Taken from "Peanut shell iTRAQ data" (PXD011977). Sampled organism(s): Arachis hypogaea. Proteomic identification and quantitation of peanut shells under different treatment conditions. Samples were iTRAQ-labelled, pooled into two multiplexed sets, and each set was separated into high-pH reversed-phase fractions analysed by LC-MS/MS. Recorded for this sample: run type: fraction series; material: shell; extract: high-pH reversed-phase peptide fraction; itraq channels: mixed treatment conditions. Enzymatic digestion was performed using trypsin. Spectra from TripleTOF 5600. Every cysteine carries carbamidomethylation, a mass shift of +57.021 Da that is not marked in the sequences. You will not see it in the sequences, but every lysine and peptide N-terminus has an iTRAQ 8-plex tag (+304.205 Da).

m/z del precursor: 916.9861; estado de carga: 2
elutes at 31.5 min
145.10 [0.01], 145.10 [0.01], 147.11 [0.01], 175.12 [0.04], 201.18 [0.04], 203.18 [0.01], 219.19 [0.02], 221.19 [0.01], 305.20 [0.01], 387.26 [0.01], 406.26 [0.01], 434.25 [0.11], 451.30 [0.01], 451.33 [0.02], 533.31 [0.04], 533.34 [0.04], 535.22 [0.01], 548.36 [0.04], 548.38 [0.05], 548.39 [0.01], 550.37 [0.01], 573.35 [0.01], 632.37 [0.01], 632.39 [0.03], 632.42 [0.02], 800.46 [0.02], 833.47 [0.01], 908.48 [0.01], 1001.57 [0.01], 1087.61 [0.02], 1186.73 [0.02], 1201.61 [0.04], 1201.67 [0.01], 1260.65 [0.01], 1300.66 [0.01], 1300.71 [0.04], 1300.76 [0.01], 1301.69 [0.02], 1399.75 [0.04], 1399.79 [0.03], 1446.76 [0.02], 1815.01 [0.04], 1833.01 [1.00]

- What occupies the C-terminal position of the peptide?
  It is arginine (R).

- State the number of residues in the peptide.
  A total of 14 residues.

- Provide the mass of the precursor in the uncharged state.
  The m/z less the proton mass (1.00728), all multiplied by 2, is 1831.958 Da.

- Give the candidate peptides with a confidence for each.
  EVVNSAENLGEVLR (confidence 99%)

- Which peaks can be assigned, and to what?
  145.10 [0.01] ?, 145.10 [0.01] ?, 147.11 [0.01] ?, 175.12 [0.04] y1, 201.18 [0.04] ?, 203.18 [0.01] ?, 219.19 [0.02] ?, 221.19 [0.01] ?, 305.20 [0.01] ?, 387.26 [0.01] ?, 406.26 [0.01] a1, 434.25 [0.11] b1, 451.30 [0.01] ?, 451.33 [0.02] ?, 533.31 [0.04] ?, 533.34 [0.04] ?, 535.22 [0.01] ?, 548.36 [0.04] ?, 548.38 [0.05] ?, 548.39 [0.01] ?, 550.37 [0.01] ?, 573.35 [0.01] y5, 632.37 [0.01] ?, 632.39 [0.03] b3, 632.42 [0.02] ?, 800.46 [0.02] y7, 833.47 [0.01] b5, 908.48 [0.01] prec-NH3++, 1001.57 [0.01] ?, 1087.61 [0.02] ?, 1186.73 [0.02] ?, 1201.61 [0.04] y11, 1201.67 [0.01] ?, 1260.65 [0.01] b9, 1300.66 [0.01] b10-NH3, 1300.71 [0.04] y12, 1300.76 [0.01] ?, 1301.69 [0.02] ?, 1399.75 [0.04] y13, 1399.79 [0.03] ?, 1446.76 [0.02] b11, 1815.01 [0.04] ?, 1833.01 [1.00] prec

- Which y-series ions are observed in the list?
  y1, y5, y7, y11, y12 and y13.